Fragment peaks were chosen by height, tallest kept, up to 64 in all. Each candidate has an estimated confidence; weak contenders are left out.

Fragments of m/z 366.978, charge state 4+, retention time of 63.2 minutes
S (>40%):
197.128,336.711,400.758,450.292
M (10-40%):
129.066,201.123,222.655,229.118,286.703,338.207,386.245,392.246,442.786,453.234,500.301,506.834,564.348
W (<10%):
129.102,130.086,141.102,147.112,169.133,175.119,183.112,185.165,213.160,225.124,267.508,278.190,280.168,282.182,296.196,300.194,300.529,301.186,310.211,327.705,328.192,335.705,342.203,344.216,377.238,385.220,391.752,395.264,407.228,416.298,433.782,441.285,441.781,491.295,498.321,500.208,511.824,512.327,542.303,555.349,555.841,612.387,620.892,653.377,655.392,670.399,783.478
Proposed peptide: [-18.0106]-EIIDLVLDRIRK, likely
Matched peaks: 129.102 [y1-H2O]; 130.086 [y1-NH3]; 147.112 [y1]; 185.165 [int(LV-CO)]; 197.128 [a2]; 201.123 [int(ID-CO)]; 213.160 [int(LV)]; 225.124 [b2]; 229.118 [int(ID)]; 267.508 [y6(3+)]; 278.190 [y4-NH3(2+)]; 286.703 [y4(2+)]; 300.529 [y7(3+)]; 310.211 [a3]; 335.705 [y5-NH3(2+)]; 338.207 [b3]; 342.203 [int(IID)]; 344.216 [y5(2+)]; 385.220 [int(LDR)]; 391.752 [y6-H2O(2+)]; 392.246 [y6-NH3(2+)]; 400.758 [y6(2+)]; 416.298 [y3]; 441.285 [y7-H2O(2+)]; 441.781 [y7-NH3(2+)]; 450.292 [y7(2+)]; 453.234 [b4]; 498.321 [y8-NH3(2+)]; 506.834 [y8(2+)]; 564.348 [y9(2+)]; 620.892 [y10(2+)]; 670.399 [y5-NH3]; 783.478 [y6-NH3]

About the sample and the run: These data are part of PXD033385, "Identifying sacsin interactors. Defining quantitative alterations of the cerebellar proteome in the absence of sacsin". The study covers Homo sapiens and Mus musculus. Sample details: strain: C57BL/6; material: cerebellum; genotype: wild type; extract: whole tissue lysate (8 M urea); method: Orbitrap Exploris 480. The sample was digested using trypsin. Which fragmentation method? HCD.